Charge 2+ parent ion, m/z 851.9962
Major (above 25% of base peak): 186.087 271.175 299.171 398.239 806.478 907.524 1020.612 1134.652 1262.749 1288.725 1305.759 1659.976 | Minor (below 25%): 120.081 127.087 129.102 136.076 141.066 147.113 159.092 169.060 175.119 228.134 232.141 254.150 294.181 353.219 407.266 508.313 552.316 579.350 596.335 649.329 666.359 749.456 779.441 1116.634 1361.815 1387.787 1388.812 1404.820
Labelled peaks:
imm F 120.081
y1-H2O 129.102
y1 147.113
b2-NH3 169.060
b2 186.087
int NI 228.134
a3 271.175
y2 294.181
b3 299.171
b4 398.239
y3 407.266
y4 508.313
b5-NH3 552.316
y5 579.350
b6-NH3 666.359
y7 749.456
b7-NH3 779.441
y8 806.478
y9 907.524
y10 1020.612
y11-H2O 1116.634
y11 1134.652
y12-NH3 1288.725
y12 1305.759
y13-NH3 1387.787
y13 1404.820
ID: ANIVK[+43.0058]NLTGGIATLFK [fairly confident]
Modifications: carbamylation on K5
Theoretical neutral mass: 1701.9778 Da
Backbone bonds with an ion: 13 of 15
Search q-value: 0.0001
Protein: Dihydrolipoyl dehydrogenase (lpdG, Q9I3D1)
Residues whose order the peaks leave open: A1-N2, G10-I11

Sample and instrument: The biological source of the sample is Pseudomonas aeruginosa BWHPSA046. Sample conditions: strain: PAO1; material: total cell lysate; extract: streptavidin enrichment of desthiobiotin-clicked proteins. The proteins had been digested by trypsin. Spectrometer: Q Exactive Plus. Peaks come from MaxQuant's processed lists, in which most multiply charged fragments are given as 1+.